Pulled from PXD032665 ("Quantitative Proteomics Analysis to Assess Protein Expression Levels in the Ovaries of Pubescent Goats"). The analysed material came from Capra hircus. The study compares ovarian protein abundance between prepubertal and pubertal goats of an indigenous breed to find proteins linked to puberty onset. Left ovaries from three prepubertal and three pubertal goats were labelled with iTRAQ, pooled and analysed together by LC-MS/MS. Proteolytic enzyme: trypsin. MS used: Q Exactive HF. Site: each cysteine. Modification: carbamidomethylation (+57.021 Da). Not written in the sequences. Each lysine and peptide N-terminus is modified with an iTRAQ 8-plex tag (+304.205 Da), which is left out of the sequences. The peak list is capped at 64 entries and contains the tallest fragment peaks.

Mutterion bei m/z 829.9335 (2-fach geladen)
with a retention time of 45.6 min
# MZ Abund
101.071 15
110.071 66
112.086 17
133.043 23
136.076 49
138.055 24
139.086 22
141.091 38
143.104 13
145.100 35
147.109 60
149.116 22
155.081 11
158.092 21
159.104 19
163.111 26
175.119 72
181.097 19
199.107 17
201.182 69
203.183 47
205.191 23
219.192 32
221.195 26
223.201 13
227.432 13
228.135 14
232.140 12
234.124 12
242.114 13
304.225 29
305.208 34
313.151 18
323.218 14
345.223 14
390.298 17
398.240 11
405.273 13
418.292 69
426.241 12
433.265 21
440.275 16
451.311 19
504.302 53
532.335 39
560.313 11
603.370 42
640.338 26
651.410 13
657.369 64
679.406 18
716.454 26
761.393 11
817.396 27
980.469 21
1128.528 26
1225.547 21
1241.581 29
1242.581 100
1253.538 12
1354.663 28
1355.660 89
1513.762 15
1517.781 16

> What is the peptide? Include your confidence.
INFYCPGSALGR (confidence 99%)

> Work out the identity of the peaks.
112.086 = immonium R-NH3, 133.043 = immonium C(cam), 136.076 = immonium Y, 158.092 = y1-NH3, 175.119 = y1, 232.140 = y2, 242.114 = int PGS, 313.151 = int PGSA, 345.223 = y3, 390.298 = a1, 418.292 = b1, 532.335 = b2, 560.313 = y6, 640.338 = y7-NH3, 651.410 = a3, 657.369 = y7, 679.406 = b3, 817.396 = y8, 980.469 = y9, 1241.581 = y11

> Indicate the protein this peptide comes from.
FACT complex subunit (SUPT16H, A0A452E9E4), residues 570 to 581 (shared; other genes: 2).

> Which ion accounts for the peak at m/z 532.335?
The peak at m/z 532.335 is the ion b2, which here means the first 2 residues (IN), charge 1+.

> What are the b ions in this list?
b1, b2 and b3.